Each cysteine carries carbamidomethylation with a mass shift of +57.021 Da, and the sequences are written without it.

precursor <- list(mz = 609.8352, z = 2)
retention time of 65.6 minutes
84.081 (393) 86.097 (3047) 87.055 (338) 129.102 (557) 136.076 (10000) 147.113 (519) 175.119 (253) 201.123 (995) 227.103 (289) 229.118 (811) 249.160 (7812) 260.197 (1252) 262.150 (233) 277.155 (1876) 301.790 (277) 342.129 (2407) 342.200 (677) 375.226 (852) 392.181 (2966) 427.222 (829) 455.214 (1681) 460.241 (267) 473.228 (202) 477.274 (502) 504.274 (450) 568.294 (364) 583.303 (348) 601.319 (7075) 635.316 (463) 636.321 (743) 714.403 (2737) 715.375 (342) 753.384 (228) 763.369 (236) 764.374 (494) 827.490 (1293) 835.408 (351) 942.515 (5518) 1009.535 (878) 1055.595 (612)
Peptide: YLDILPEDIK (firm, 99%)
Mods: none
Molecular formula: C57H91N11O18
Precursor mass error: +1.2 ppm
Cleavages seen: 8 of 9
Taxon: Sordaria macrospora
Precursor neutral mass: 1217.656 Da
Stretches of unproven order: P6-E7
Fragment assignments:
immonium Y 136.076
a2 249.160
y5 601.319
y8 942.515
immonium L/I 86.097
b3 392.181
y6 714.403
internal-PED 342.129
b2 277.155
internal-LPED 455.214
y7 827.490
y2 260.197
internal-LD-CO 201.123
y3 375.226
internal-LD 229.118
internal-LDI 342.200
y9 1055.595
y1-H2O 129.102
y1 147.113
immonium K-NH3 84.081
y5-H2O 583.303
internal-PE 227.103

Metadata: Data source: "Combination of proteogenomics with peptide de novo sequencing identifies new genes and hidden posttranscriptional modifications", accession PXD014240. Source species: Sordaria macrospora. Experimental condition: strain: R19027 (wild type); genotype: wild type; genome: PRJNA391581; material: mycelium; time: 7 days; medium: BMM liquid medium; method: trypsin digestion, pH 8. The digestion used trypsin.